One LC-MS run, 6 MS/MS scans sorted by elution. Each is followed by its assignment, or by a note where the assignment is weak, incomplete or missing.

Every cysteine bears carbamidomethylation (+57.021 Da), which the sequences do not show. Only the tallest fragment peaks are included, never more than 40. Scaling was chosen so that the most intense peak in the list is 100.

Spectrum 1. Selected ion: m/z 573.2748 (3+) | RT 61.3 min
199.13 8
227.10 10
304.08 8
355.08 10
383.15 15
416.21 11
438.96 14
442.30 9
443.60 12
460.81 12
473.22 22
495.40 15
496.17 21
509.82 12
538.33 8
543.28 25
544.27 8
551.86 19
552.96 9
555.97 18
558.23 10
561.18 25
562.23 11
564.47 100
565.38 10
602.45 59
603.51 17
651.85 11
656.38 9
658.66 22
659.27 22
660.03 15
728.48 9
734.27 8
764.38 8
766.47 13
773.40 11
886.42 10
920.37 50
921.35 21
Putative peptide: MDEEQAQIEEVLQR
Conf.: 0.90
Competing matches: none
Modifications: none
Error: +2.2 ppm
Explained intensity: 21%
Organism: Mus musculus
Identified fragments: 416.21 y3+, 773.40 y6+, 886.42 y7+, 543.28 y9++, 473.22 b8++, 602.45 b10++, 651.85 b11++

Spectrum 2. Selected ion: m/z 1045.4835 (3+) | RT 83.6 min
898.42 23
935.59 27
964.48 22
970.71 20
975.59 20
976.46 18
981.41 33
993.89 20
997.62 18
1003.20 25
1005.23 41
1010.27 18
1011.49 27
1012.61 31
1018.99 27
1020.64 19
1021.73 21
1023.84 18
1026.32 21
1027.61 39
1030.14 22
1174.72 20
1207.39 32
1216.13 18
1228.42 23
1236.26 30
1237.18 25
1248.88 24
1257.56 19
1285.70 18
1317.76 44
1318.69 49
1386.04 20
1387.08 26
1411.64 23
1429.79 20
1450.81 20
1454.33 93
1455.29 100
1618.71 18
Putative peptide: unidentified

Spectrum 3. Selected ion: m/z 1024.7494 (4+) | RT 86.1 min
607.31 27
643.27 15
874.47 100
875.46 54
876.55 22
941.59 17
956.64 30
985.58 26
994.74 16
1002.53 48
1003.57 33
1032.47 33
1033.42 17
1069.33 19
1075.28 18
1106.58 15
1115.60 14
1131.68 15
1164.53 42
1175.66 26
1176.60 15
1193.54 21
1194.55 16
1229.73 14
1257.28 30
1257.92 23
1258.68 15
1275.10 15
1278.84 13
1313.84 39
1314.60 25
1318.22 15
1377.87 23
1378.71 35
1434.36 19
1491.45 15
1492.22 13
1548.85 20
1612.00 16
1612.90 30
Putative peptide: HGNPNSESLPYWPVFDHDEQYLQLNIQPAVGQFQK
Conf.: 0.90
Competing matches: none
Modifications: none
Error: +3.3 ppm
Explained intensity: 56%
Organism: Mus musculus
Identified fragments: 607.31 y5+, 874.47 y8+, 1002.53 y9+, 1115.60 y10+, 1229.73 y11+, 1175.66 b20++, 1257.28 b21++, 1313.84 b22++, 1377.87 b23++, 1434.36 b24++, 956.64 b24+++, 1491.45 b25++, 994.74 b25+++, 1032.47 b26+++, 1612.00 b27++, 985.58 y9-NH3+, 875.46 y8+ iso1, 1003.57 y9+ iso1

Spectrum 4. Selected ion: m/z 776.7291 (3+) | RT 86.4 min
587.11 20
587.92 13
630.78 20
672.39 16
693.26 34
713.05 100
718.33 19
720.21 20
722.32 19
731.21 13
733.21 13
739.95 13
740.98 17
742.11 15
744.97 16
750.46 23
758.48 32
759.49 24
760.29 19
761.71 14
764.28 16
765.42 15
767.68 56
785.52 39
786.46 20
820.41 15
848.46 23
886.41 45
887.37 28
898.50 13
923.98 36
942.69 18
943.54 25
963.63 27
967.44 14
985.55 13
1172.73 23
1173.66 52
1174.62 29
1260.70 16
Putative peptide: none found

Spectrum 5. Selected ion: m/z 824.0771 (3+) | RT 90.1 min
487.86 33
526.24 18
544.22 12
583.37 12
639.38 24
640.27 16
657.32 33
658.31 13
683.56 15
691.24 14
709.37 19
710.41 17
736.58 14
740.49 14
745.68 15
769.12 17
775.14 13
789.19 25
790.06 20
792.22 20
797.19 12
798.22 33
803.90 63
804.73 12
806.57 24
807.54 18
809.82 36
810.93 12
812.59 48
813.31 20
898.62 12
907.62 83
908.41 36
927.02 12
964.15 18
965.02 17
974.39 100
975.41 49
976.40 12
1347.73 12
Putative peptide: ESLDVIPVAQLLSMPSDQDNNGK
Conf.: 0.90
Competing matches: none
Modifications: none
Error: +1.5 ppm
Explained intensity: 47%
Organism: Mus musculus
Identified fragments: 974.39 y9+, 487.86 y9++, 809.82 y15++, 907.62 y17++, 964.15 y18++, 544.22 b5+, 657.32 b6+, 583.37 b11++, 683.56 b13++, 526.24 b5-H2O+, 639.38 b6-H2O+, 1347.73 b13-H2O+, 898.62 b17++ or y17-H2O++, 658.31 b6+ iso1, 975.41 y9+ iso1

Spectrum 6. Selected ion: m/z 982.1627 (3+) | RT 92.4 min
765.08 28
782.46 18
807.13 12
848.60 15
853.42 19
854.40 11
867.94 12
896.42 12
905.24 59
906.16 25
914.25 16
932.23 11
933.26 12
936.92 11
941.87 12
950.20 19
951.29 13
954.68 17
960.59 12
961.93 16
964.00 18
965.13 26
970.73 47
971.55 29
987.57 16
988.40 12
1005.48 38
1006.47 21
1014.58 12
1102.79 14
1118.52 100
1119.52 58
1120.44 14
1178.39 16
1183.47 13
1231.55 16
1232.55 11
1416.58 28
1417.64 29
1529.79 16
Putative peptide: LVGSTADM(+15.99)TLPWQPVTLPDPEGFLTDK
Conf.: 0.60
Competing matches: none
Identified fragments: 1118.52 y10+, 1231.55 y11+, 765.08 y14++, 970.73 y17++, 1005.48 b10+, 1416.58 b13+, 807.13 b15++, 914.25 b17++, 848.60 b16-H2O++, 905.24 b17-H2O++, 1006.47 b10+ iso1, 1119.52 y10+ iso1, 1232.55 y11+ iso1, 1417.64 b13+ iso1

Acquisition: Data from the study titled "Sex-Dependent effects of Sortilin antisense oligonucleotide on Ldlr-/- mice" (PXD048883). Biological source: Mus musculus. Conditions of this sample: material: aortic arch; genotype: Ldlr knockout; medium: high-fat diet; time: 15 weeks of treatment; treatment: control antisense oligonucleotide (ASO-CT). The sample was digested using trypsin. Spectra from Orbitrap Fusion Lumos, fragmentation method CID. MS2 resolution: low (0.5 m/z tolerance).